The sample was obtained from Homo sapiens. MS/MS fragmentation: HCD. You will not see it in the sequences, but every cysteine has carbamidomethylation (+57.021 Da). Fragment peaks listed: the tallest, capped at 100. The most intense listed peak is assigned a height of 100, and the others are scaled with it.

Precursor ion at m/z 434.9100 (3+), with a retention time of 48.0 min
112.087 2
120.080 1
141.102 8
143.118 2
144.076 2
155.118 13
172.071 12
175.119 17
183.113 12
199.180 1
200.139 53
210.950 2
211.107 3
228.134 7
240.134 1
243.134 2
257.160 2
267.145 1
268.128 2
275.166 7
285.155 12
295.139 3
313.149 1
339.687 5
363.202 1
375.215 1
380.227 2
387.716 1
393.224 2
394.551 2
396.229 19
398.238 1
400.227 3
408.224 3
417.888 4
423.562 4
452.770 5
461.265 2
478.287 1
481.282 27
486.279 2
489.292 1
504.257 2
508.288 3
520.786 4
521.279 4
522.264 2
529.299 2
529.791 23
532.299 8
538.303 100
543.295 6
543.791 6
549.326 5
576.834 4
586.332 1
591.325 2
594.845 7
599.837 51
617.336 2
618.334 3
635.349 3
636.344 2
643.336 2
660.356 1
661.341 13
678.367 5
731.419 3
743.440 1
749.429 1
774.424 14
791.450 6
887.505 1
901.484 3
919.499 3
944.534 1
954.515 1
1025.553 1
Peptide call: NINGIIEAFRR (prob. 90%)
Mass error: -9.4 ppm | Intensity explained: 68% | Source protein: Cornulin (CRNN, Q9UBG3) | Residues: 7-17 | Protein's organism: Homo sapiens | Order not shown by the fragments: F9-R10
Assigned peaks: {"112.087": "R-NH3 immonium", "120.080": "F immonium", "144.076": "internal NG-CO", "172.071": "internal NG", "175.119": "y1", "200.139": "a2", "211.107": "b2-NH3", "228.134": "b2", "243.134": "internal IE", "275.166": "y4²⁺", "285.155": "internal ING", "339.687": "y5²⁺", "375.215": "internal AFR", "387.716": "y6-NH3²⁺", "396.229": "y6²⁺", "398.238": "internal INGI", "452.770": "y7²⁺", "461.265": "y3-NH3", "478.287": "y3", "481.282": "y8²⁺", "504.257": "internal EAFR", "529.299": "y9-H2O²⁺", "529.791": "y9-NH3²⁺", "532.299": "y4-NH3", "538.303": "y9²⁺", "549.326": "y4", "586.332": "y10-NH3²⁺", "594.845": "y10²⁺", "660.356": "y5-H2O", "661.341": "y5-NH3", "678.367": "y5", "774.424": "y6-NH3", "791.450": "y6", "887.505": "y7-NH3", "944.534": "y8-NH3"}